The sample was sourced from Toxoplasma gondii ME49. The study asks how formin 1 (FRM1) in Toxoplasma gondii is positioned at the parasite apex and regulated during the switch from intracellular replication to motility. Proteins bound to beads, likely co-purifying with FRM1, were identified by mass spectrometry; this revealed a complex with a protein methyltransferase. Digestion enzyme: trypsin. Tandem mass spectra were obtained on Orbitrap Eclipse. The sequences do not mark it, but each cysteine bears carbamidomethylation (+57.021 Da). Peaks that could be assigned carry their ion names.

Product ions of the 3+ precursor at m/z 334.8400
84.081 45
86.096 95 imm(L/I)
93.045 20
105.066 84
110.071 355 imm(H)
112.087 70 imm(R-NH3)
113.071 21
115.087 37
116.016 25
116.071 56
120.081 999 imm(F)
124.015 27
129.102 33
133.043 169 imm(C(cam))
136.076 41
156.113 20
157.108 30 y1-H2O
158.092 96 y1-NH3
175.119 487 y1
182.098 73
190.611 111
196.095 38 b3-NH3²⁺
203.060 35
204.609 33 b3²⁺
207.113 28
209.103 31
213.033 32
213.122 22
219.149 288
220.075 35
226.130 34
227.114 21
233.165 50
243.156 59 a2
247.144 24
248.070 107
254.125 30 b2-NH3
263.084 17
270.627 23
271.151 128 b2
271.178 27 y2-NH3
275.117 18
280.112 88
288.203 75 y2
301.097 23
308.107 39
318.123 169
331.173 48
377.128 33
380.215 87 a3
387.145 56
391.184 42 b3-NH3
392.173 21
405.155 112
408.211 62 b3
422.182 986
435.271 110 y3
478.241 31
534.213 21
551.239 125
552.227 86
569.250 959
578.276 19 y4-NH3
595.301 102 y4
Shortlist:
* RNHCFIR (0.99)
PTMs: only the fixed ones
Chemical formula: C42H67N17O10S
Calculated monoisotopic mass: 1001.4978 Da
Precursor error: +0.4 ppm
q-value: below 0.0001
From protein: Ribosomal protein RPL28 (RPL28, S8F371)
Location: 13-19
Order not fixed by the main ion series: R1-N2